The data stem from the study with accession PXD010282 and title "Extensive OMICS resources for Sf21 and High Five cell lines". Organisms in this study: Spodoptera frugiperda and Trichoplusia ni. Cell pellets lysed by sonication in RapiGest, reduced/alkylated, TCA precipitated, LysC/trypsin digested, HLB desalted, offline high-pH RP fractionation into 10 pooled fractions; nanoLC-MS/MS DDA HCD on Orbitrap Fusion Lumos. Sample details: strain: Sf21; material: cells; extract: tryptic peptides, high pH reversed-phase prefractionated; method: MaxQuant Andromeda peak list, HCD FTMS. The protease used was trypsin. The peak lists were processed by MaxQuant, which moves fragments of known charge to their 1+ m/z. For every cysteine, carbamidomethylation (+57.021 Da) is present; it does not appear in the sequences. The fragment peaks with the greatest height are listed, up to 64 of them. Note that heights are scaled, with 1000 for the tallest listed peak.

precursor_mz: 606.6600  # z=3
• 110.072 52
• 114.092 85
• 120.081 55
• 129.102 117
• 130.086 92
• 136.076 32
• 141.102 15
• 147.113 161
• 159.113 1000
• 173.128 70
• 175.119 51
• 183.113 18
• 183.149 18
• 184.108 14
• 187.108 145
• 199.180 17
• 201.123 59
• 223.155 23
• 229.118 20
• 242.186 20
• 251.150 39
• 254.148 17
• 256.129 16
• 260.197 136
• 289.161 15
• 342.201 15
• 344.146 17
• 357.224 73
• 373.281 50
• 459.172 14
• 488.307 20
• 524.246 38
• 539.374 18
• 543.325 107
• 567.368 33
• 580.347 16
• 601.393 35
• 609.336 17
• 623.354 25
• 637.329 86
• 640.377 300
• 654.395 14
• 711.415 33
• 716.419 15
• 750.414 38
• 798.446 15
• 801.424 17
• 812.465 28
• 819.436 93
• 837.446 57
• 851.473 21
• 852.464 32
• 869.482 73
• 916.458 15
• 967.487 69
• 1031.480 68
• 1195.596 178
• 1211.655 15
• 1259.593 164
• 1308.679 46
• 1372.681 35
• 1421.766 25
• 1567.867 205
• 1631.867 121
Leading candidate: SVSLRPISM(+15.99)DDLDILK
Assignment confidence: very high
Modified residues: oxidation on M9; Formula: C78H136N20O27S; Precursor mass error: -1.3 ppm; Backbone bonds with an ion: 9 of 15; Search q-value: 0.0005; Residues whose order the peaks leave open: S1-V2, S3-R5, I7-D10
Peak identities: 129.10 y1-H2O+ | 130.09 y1-NH3+ | 147.11 y1+ | 159.11 a2+ | 173.13 int. SL-CO | 183.11 int. SL-H2O | 187.11 b2+ | 201.12 int. SL | 229.12 int. DL | 242.19 y2-H2O+ | 256.13 b3-H2O+ | 260.20 y2+ | 342.20 int. LDI | 344.15 int. DDL | 357.22 int. SLR | 373.28 y3+ | 459.17 int. DDLD | 488.31 y4+ | 543.33 b5+ | 601.39 y5+ | 623.35 b6-NH3+ | 640.38 b6+ | 716.42 y6+ | 1211.66 y11-CH4SO+ | 1567.87 y14-CH4SO+ | 1631.87 y14+